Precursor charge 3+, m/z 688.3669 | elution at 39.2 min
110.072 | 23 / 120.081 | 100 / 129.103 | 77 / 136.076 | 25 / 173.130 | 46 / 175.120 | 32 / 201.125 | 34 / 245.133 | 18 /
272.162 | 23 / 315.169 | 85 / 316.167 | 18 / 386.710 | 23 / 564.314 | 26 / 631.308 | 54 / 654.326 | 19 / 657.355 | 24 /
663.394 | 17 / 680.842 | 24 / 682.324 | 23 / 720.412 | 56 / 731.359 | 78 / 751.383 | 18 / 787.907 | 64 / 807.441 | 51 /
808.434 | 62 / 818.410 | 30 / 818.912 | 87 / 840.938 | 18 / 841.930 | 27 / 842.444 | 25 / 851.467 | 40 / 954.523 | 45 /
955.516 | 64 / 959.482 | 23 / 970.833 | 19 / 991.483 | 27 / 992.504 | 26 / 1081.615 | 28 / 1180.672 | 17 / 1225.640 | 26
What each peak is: 175.120 y1 | 564.314 y4 | 663.394 y5 | 720.412 y6 | 807.441 y7 | 954.523 y8 | 818.410 y16(2+) | 201.125 b2 | 315.169 b3 | 992.504 b11-18 | 173.130 a2 | 120.081 imm F
Proposed peptides:
1. SLNIPGEQGGGVFSGVEFLR - probable, 90%
PTMs: none
Elemental formula: C92H143N25O29
Calculated mass: 2062.0484 Da
Precursor error: +14.8 ppm
Explained intensity: 36%
Cleavages seen: 9 of 19
From protein: Dihydroprymidine dehydrogenase domain II, 4Fe-4S cluster (DEACI_4127, A0A8S0WRH5)
Location: 350-369
Precursor neutral mass: 2062.079 Da

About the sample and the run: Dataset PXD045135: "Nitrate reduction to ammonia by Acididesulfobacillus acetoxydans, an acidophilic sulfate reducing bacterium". The biological material was derived from Acididesulfobacillus acetoxydans. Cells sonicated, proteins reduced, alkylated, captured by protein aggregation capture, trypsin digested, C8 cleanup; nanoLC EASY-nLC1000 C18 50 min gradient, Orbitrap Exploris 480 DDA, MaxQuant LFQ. Sample conditions: strain: DSM 29876; material: cells; medium: anoxic basal medium with glycerol and yeast extract; time: mid-exponential phase; treatment: sulfate as electron acceptor (20 mM sulfate). Digestion was done with trypsin. Data were collected with HCD fragmentation on Orbitrap Exploris 480.